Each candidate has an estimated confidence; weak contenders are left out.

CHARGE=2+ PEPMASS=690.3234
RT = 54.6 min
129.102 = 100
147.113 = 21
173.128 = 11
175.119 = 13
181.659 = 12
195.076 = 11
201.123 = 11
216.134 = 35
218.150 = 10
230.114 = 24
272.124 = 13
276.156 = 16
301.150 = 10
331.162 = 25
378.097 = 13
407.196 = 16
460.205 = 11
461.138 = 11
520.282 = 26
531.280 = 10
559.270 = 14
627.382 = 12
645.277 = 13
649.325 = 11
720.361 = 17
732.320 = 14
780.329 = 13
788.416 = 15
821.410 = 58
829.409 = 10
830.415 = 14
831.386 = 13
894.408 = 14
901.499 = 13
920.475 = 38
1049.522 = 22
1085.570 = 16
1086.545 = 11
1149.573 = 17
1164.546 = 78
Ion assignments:
| m/z | ion |
|---|---|
| 147.113 | y1 +K |
| 218.150 | y2 +A |
| 788.416 | y7 |
| 901.499 | y8 +L |
| 1149.573 | y10 +M(+15.99)T |
| 378.097 | b3 +DDM(+15.99) |
| 129.102 | y1-H2O |
| 201.123 | y2-NH3 |
| 461.138 | b4-H2O |
Sequences that fit:
1. DDM(+15.99)TLEEAQLAK	0.90
Mods: oxidation on M3; Molecular formula: C56H94N14O24S; Calculated monoisotopic mass: 1378.6286 Da; Precursor mass error: +2.6 ppm; Intensity explained: 26%; Bond coverage: 6 of 11; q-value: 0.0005; Stretches of unproven order: E6-L10
Probable co-eluting peptide: SKDEVTAELMEK (2+), giving b2 216.134, y2 276.156, b3 331.162, y3 407.196, b4 460.205, y4 520.282, b5 559.270, y5 649.325, y6 720.361, y7 821.410, y8 920.475, y9 1049.522, y10 1164.546

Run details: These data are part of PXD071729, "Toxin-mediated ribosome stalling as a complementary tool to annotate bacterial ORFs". The sample derives from Mycobacterium tuberculosis H37Rv. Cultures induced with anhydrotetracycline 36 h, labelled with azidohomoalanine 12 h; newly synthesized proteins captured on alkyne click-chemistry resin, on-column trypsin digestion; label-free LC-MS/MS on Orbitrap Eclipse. The digestion used trypsin. Acquired on Orbitrap Eclipse.